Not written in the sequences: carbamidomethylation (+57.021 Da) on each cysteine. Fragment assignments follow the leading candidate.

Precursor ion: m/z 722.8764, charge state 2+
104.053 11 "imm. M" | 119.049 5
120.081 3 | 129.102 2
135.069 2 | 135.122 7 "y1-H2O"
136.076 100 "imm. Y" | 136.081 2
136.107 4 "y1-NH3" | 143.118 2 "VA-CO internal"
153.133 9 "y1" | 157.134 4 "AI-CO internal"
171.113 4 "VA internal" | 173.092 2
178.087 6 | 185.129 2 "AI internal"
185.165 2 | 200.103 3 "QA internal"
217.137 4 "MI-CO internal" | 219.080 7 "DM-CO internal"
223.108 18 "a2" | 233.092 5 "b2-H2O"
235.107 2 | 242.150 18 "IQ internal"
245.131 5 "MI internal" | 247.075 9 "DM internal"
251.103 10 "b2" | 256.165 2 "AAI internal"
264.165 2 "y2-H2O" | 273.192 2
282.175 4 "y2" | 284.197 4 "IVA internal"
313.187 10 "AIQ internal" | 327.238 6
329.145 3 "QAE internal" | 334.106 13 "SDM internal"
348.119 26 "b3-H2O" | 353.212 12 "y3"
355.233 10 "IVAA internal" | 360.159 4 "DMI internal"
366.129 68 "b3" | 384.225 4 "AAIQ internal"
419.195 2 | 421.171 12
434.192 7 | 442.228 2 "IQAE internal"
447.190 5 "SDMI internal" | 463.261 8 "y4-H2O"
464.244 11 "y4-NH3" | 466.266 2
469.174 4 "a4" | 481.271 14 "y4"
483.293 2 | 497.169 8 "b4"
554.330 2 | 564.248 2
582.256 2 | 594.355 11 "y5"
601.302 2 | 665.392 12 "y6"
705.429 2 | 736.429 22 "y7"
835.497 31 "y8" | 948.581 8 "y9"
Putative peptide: YSDMIVAAIQAEK[Label:13C(6)], 0.99
Modified residues: a heavy SILAC label on K13
Formula: C57[13C]6H103N15O21S
Bond coverage: 11 of 12
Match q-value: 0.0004
Residues whose order the peaks leave open: Y1-S2

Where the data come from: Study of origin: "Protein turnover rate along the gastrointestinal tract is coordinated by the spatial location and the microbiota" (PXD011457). This one is from Mus musculus. Conditions of this sample: treatment: germ-free. Protein cleavage by trypsin. MS/MS fragmentation: HCD.